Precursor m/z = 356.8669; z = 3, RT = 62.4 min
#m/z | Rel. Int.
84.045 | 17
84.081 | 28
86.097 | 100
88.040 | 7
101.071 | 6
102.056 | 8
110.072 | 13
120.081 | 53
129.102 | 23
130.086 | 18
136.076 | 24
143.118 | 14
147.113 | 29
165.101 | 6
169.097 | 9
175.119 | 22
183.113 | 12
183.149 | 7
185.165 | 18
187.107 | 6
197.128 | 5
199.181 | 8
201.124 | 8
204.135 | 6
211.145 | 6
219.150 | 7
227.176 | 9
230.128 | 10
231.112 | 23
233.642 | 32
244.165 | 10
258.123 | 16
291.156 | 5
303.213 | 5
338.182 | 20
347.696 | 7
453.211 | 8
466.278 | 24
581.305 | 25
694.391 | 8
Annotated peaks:
147.113  y1
303.213  y2
466.278  y3
233.642  y3^2+
581.305  y4
291.156  y4^2+
694.391  y5
347.696  y5^2+
129.102  y1-H2O
130.086  y1-NH3
258.123  b2-H2O
101.071  a1
84.045  immonium Q-NH3
84.081  immonium K-NH3
86.097  immonium L/I
88.040  immonium D
120.081  immonium F
136.076  immonium Y
Ranked matches:
1) QFVIDYRK, probability 99%
Modified residues: none
Formula: C50H77N13O13
Mass error: +2.3 ppm
Explained intensity: 64%
Bond coverage: 5 of 7
Neutral mass: 1067.579 Da

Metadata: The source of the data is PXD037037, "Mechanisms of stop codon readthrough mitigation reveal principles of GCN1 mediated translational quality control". Organisms in this study: Caenorhabditis elegans and Homo sapiens. Protease used: trypsin. The instrument in this experiment was Q Exactive HF; ions were fragmented by HCD.